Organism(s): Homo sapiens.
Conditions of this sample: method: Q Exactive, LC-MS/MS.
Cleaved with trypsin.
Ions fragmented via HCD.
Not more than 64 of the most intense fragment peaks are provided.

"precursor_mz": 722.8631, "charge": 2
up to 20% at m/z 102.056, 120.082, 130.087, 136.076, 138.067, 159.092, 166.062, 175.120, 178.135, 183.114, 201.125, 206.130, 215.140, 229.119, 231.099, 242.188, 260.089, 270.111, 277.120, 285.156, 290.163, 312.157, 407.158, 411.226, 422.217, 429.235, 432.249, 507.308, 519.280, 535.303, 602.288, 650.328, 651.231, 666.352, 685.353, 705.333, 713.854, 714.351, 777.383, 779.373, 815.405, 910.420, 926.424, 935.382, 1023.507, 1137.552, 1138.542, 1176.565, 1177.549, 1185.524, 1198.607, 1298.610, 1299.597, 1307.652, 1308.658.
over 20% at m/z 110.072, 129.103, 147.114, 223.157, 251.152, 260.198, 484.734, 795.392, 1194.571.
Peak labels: 223.157 is a2; 251.152 is b2; 110.072 is immonium H; 1194.571 is y11; 260.198 is y2; 147.114 is y1; 129.103 is y1-H2O; 795.392 is y7; 910.420 is y8; 1185.524 is b11; 130.087 is y1-NH3; 120.082 is immonium F; 666.352 is y6; 650.328 is b6; 535.303 is b5; 519.280 is y5; 422.217 is b4; 1308.658 is y12 iso1; 1307.652 is y12; 229.119 is internal LN[Deamidated]; 779.373 is b7; 290.163 is b3-H2O; 714.351 is parent-NH3++; 507.308 is a5; 201.125 is internal LN[Deamidated]-CO; 242.188 is y2-H2O; 432.249 is y4; 260.089 is internal SGD; 407.158 is internal FSGD; 1023.507 is y9; 102.056 is immonium E; 285.156 is internal IGN; 713.854 is parent-H2O++; 1298.610 is b12; 1177.549 is y11-NH3; 777.383 is y7-H2O; 1137.552 is y10; 1176.565 is y11-H2O; 277.120 is internal EF
First choice: HIGNLN[Deamidated]EFSGDLK [firm, 99%]
Elemental formula: C63H97N17O22
Calculated mass: 1443.6994 Da
Precursor error: +8.5 ppm
Explained intensity: 82%
Protein: Transferrin receptor protein 2 (TFR2, Q9UP52)
Residues whose order the peaks leave open: G10-D11